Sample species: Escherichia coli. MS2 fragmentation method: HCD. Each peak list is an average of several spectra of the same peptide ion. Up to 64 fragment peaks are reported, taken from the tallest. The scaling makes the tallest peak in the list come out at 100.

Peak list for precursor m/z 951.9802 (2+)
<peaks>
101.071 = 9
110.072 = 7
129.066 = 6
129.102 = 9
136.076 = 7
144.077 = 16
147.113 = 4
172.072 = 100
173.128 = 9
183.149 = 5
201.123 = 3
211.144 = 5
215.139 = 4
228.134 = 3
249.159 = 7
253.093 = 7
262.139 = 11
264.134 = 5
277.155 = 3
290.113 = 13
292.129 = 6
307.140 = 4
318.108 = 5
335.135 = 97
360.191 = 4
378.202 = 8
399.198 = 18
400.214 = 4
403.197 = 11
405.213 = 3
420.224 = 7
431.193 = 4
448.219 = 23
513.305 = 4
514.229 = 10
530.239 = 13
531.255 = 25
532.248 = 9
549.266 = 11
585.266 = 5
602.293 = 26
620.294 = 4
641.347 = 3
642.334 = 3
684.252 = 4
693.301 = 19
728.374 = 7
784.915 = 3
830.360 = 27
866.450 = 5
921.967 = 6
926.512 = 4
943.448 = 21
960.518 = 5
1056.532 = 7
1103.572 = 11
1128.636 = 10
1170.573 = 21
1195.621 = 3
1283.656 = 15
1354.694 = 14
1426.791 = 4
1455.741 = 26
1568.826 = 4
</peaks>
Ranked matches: {"(carb)-QYITALNIIHYMHDK": 0.99}
Formula: C86H131N23O24S; Explained intensity: 81%; Backbone bonds with an ion: 14 of 14; From protein: Formate acetyltransferase 1 (pflB, P09373); Taxon: Escherichia coli; Stretches of unproven order: none
Fragment assignments:
- imm. Q, 101.071
- imm. H, 110.072
- y1-H2O+, 129.102
- imm. Y, 136.076
- a1+, 144.077
- y1+, 147.113
- b1+, 172.072
- internal IT, 215.139
- internal LN, 228.134
- internal YI-CO, 249.159
- internal HD, 253.093
- y2+, 262.139
- internal YI, 277.155
- a2+, 307.140
- b2-NH3+, 318.108
- b2+, 335.135
- internal YIT-H2O, 360.191
- internal YIT, 378.202
- y3+, 399.198
- internal TALN, 400.214
- a3+, 420.224
- b3-NH3+, 431.193
- b3+, 448.219
- y4+, 530.239
- b4-H2O+, 531.255
- b4+, 549.266
- b5-H2O+, 602.293
- y10++, 642.334
- y5+, 693.301
- y12++, 728.374
- y13++, 784.915
- y6+, 830.360
- y14++, 866.450
- y7+, 943.448
- b8+, 960.518
- y8+, 1056.532
- y9+, 1170.573
- y10+, 1283.656
- y11+, 1354.694
- y12+, 1455.741
- y13+, 1568.826